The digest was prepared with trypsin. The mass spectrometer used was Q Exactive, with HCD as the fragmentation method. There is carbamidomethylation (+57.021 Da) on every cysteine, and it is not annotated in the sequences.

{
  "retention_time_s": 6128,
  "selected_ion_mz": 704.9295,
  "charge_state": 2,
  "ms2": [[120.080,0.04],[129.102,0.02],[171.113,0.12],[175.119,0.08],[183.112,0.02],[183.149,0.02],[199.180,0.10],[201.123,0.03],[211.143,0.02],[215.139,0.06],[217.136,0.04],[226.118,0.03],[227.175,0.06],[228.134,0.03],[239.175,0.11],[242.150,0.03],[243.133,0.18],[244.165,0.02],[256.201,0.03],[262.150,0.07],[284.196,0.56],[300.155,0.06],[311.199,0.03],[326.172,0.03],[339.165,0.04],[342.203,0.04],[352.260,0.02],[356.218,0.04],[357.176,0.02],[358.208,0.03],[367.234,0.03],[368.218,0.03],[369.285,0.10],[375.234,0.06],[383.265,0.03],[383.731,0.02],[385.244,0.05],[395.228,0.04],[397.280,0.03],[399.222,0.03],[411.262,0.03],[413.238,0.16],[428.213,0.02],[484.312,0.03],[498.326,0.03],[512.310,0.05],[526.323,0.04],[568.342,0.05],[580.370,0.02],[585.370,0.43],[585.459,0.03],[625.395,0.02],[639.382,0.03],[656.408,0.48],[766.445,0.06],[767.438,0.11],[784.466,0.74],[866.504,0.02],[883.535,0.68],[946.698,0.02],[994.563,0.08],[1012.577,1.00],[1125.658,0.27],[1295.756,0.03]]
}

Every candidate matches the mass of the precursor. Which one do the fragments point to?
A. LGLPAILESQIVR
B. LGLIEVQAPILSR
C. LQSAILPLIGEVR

B, peptide LGLIEVQAPILSR.

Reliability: firm, 99%
Annotation: 175.12 y1+; 262.15 y2+; 375.23 y3+; 585.37 y5+; 656.41 y6+; 784.47 y7+; 883.54 y8+; 1012.58 y9+; 1125.66 y10+; 1295.76 y12+; 171.11 b2+; 284.20 b3+; 397.28 b4+; 526.32 b5+; 625.40 b6+; 358.21 y3-NH3+; 568.34 y5-NH3+; 639.38 y6-NH3+; 767.44 y7-NH3+; 383.73 y7-H2O++; 866.50 y8-NH3+; 994.56 y9-H2O+; 256.20 a3+; 369.29 a4+; 498.33 a5+; 183.11 internal LS-H2O; 183.15 internal PI-CO; 199.18 internal LI-CO; 201.12 internal LS; 211.14 internal PI; 215.14 internal IE-CO; 227.18 internal LI; 228.13 internal VQ; 243.13 internal IE; 339.17 internal EVQ-H2O; 342.20 internal IEV; 356.22 internal LIE; 357.18 internal EVQ; 411.26 internal PILS; 413.24 internal GLIE; 428.21 internal EVQA